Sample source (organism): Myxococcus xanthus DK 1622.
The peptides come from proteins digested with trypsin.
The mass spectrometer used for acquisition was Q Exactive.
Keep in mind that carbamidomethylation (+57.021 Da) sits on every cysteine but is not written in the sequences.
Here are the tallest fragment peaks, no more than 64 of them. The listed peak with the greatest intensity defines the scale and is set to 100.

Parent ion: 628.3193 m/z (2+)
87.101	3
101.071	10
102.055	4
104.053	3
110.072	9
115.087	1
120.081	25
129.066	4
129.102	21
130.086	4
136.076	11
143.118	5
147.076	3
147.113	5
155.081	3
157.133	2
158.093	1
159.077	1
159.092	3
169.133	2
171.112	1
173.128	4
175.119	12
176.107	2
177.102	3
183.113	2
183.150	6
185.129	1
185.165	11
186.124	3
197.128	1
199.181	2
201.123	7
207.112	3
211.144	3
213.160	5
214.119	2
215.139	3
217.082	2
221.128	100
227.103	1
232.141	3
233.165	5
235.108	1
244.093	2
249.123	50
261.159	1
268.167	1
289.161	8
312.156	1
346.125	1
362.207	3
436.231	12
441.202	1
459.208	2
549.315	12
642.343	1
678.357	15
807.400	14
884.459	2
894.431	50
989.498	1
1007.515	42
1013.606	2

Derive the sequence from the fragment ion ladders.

The precursor's neutral mass is 1254.624 Da, given m/z 628.3193 and charge 2+.

The y series is read from the C-terminus and starts from water plus a proton (19.018):
y1 175.119: +156.101 = R
y2 232.141: +57.022 = G
y3 289.161: +57.020 = G
y4 436.231: +147.070 = F
y5 549.315: +113.084 = L/I
y6 678.357: +129.042 = E
y7 807.400: +129.043 = E
y8 894.431: +87.031 = S
y9 1007.515: +113.084 = L/I
What remains between the final y ion and the whole peptide (MH+)? 248.12 = a mass that would fit F + T

b ladder as read from the N-terminus, with a proton (1.007) as the base:
b2 249.123: +248.116 = a mass that would fit F + T
b3 362.207: +113.084 = L/I

Result: <gap 248.116>LSEELFGGR, incomplete where a mass is shown. Leu and Ile weigh the same, so both are written L.

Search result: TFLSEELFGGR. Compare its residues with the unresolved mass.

248.116 = TF (calculated 248.116)
Calculated mass 1254.624 Da; observed 1254.624 Da.

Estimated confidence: very high
Ion assignments:
221.13 → a_2+
249.12 → b_2+
894.43 → y_8+
1007.52 → y_9+
120.08 → imm. F
678.36 → y_6+
807.40 → y_7+
175.12 → y_1+
436.23 → y_4+
549.32 → y_5+
289.16 → y_3+
201.12 → int LS
233.17 → int FL-CO
102.06 → imm. E
173.13 → int LS-CO
232.14 → y_2+
362.21 → b_3+
183.11 → int LS-H2O
459.21 → int LSEE
217.08 → int SE
989.50 → y_9-H2O+
261.16 → int FL
346.13 → int SEE
158.09 → y_1-NH3+